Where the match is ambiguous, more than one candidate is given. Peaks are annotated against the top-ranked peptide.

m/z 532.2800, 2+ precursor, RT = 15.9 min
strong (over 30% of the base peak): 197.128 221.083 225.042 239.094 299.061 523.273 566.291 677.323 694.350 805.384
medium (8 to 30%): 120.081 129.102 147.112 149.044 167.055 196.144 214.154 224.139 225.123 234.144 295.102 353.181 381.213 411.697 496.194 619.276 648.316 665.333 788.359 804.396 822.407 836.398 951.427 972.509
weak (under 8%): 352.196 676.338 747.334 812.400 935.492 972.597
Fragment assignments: 147.112 (y(1)) | 234.144 (y(2)) | 381.213 (y(3)) | 566.291 (y(5)) | 694.350 (y(6)) | 822.407 (y(7)) | 935.492 (y(8)) | 129.102 (y(1)-H2O) | 676.338 (y(6)-H2O) | 677.323 (y(6)-NH3) | 804.396 (y(7)-H2O) | 805.384 (y(7)-NH3) | 224.139 (b(2)-H2O) | 225.123 (b(2)-NH3) | 352.196 (b(3)-H2O) | 353.181 (b(3)-NH3) | 665.333 (b(6)-H2O) | 812.400 (b(7)-H2O) | 214.154 (a(2)) | 523.273 (prec-H2O 2+) | 120.081 (F immonium)
Top hit: QLQQGQFSK
Est. probability: 99%
Modified residues: none; Elemental formula: C46H74N14O15; Mass error: -0.3 ppm; Share of listed intensity explained: 54%; Measured neutral mass: 1062.545 Da; Order taken from the database: G5-Q6

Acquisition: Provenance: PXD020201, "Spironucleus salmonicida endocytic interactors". The sample was obtained from Spironucleus salmonicida. The sample: extract: native anti-HA co-immunoprecipitation eluate. Digest: trypsin. Spectra from Orbitrap Fusion Lumos.